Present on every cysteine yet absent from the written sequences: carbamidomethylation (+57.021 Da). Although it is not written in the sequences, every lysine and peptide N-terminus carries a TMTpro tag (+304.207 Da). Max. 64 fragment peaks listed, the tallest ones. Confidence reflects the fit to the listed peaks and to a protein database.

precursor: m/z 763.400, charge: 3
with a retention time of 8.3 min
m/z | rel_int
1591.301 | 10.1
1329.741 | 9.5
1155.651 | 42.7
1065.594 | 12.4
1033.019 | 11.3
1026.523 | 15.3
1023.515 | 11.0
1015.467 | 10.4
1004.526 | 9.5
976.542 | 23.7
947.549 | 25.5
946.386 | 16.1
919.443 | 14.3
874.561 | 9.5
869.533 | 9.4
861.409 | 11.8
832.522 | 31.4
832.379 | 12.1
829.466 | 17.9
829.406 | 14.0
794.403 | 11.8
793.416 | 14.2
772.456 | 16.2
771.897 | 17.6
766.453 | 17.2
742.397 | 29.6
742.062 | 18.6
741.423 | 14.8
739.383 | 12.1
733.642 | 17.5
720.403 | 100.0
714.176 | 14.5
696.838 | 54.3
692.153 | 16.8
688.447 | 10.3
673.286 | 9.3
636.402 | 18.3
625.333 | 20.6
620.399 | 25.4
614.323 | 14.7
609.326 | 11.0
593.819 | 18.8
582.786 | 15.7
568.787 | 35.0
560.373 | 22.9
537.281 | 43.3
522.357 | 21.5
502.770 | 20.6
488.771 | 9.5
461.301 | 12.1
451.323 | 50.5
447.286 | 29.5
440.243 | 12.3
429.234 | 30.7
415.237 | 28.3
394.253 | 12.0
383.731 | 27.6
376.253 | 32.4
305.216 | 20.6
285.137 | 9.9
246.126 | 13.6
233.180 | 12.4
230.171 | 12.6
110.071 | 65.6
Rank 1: AALCHFCIDM(+15.99)LNAK (very high, 99%)
Modifications: oxidation on M10; Calculated monoisotopic mass: 2287.1772 Da; Explained intensity: 45%; Protein: Alpha-soluble NSF attachment protein (NAPA, P54920); Location: 209-222; Species: Homo sapiens; Precursor neutral mass: 2287.178 Da; Order not shown by the fragments: I8-D9, M10-L11
Fragment annotation: 110.071 (immonium H), 305.216 (intact tag), 376.253 (b(1)), 429.234 (b(5)++), 440.243 (y(5)-NH3++), 447.286 (b(2)), 451.323 (y(1)), 502.770 (b(6)++), 522.357 (y(2)), 560.373 (b(3)), 582.786 (b(7)++), 636.402 (y(3)), 696.838 (b(9)++), 720.403 (b(4)), 832.522 (y(5)-CH4SO), 919.443 (b(13)++), 947.549 (y(6)-CH4SO), 976.542 (a(6)), 1004.526 (b(6))

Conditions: Taxonomy: Homo sapiens. Conditions of this sample: run type: fraction series; material: spinal cord tissue; extract: high-pH reversed-phase peptide fraction; fraction: 23. Cleaved with trypsin. Instrument: Orbitrap Astral, HCD.